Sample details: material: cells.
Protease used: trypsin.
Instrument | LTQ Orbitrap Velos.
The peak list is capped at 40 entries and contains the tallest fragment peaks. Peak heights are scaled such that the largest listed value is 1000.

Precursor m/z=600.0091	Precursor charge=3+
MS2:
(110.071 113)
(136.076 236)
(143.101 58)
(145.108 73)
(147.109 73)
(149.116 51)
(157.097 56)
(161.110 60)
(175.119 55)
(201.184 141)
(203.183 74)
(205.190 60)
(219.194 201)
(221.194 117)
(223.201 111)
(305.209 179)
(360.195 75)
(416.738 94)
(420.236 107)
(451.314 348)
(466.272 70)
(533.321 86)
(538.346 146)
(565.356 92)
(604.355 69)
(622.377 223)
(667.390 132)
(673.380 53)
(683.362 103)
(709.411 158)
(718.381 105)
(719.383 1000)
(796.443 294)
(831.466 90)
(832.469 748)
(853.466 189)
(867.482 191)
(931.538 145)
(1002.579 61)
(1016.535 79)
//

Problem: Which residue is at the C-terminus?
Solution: K = lysine.

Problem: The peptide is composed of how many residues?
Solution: The peptide has 12 residues.

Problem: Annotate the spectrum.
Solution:
m/z 719.383: b4
m/z 832.469: b5
m/z 451.314: y1
m/z 796.443: y5
m/z 622.377: y3
m/z 867.482: y6
m/z 305.209: tag ion
m/z 709.411: y4
m/z 931.538: b6
m/z 420.236: b1
m/z 565.356: y2
m/z 533.321: b2
m/z 604.355: b3
m/z 1002.579: b7

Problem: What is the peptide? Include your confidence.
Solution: (itraq8)-DIADIVASSGNK(itraq8)
Chance of being right: 0.99

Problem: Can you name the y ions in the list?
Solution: y1, y2, y3, y4, y5 and y6.

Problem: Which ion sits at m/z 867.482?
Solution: m/z 867.482 represents y6, namely the last 6 residues (ASSGNK), charge 1+.

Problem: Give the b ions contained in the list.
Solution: b1, b2, b3, b4, b5, b6 and b7.

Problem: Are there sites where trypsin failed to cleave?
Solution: Count: 0.